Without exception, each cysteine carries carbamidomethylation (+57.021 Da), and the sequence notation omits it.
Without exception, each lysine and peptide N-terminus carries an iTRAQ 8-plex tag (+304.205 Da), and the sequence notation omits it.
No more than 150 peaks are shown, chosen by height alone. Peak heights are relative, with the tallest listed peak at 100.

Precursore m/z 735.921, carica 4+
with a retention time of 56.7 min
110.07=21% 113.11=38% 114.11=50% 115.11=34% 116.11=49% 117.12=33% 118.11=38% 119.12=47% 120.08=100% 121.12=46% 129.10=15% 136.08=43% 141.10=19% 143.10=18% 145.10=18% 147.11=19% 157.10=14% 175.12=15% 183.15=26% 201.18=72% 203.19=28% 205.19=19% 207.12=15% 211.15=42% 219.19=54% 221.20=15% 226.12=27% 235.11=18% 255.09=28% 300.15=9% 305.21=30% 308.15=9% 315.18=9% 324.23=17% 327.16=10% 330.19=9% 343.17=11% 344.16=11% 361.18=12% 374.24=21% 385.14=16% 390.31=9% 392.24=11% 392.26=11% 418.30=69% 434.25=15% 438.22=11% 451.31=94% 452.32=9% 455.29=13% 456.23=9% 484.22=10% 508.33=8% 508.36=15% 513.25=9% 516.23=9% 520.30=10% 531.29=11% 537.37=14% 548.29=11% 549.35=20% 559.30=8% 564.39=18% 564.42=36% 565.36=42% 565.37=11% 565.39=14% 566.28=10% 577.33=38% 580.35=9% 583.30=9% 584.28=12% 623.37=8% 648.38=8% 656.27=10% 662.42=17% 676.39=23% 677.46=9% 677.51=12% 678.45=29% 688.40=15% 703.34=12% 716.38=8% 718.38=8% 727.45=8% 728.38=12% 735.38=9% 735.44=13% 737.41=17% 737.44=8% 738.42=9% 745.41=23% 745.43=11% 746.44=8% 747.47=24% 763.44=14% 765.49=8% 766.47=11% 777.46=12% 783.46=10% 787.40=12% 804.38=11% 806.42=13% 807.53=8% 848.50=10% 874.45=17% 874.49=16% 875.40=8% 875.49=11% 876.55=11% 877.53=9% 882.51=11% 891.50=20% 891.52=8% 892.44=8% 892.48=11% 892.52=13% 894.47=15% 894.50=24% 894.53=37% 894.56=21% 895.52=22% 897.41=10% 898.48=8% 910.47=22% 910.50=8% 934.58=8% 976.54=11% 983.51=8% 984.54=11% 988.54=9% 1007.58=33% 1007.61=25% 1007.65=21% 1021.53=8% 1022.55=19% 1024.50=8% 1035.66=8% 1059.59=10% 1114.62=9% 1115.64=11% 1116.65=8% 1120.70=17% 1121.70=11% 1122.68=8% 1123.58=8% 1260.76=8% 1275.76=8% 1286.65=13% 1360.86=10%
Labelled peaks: {"451.31": "y1 +K", "564.42": "y2 +I", "934.58": "y5 +QEI", "1260.76": "y8 +PQT", "418.30": "b1 +I", "565.37": "b2 +F", "678.45": "b3 +I", "765.49": "b4 +S", "894.53": "b5 +E", "1007.61": "b6 +L", "1120.70": "b7 +I", "747.47": "b4-H2O", "390.31": "a1", "537.37": "a2", "305.21": "whole tag", "113.11": "reporter", "114.11": "reporter", "115.11": "reporter", "116.11": "reporter", "117.12": "reporter", "118.11": "reporter", "119.12": "reporter", "452.32": "y1 M+1", "1121.70": "b7 M+1"}
Possible identities:
* IFISELIVDQMSPQTQEIIK (fairly high, 90%)
Mods: only the fixed ones
Formula: C119[13C]14H222N30[15N]2O39S
Explained intensity: 27%
Backbone bonds with an ion: 11 of 19
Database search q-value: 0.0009

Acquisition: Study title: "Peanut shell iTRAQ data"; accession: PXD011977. The sample comes from Arachis hypogaea. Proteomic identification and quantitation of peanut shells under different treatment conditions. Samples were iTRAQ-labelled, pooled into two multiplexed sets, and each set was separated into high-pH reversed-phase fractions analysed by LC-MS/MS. Recorded for this sample: run type: fraction series; material: shell; extract: high-pH reversed-phase peptide fraction; itraq channels: mixed treatment conditions. The proteins were cleaved with trypsin. What were the spectra measured on? TripleTOF 5600.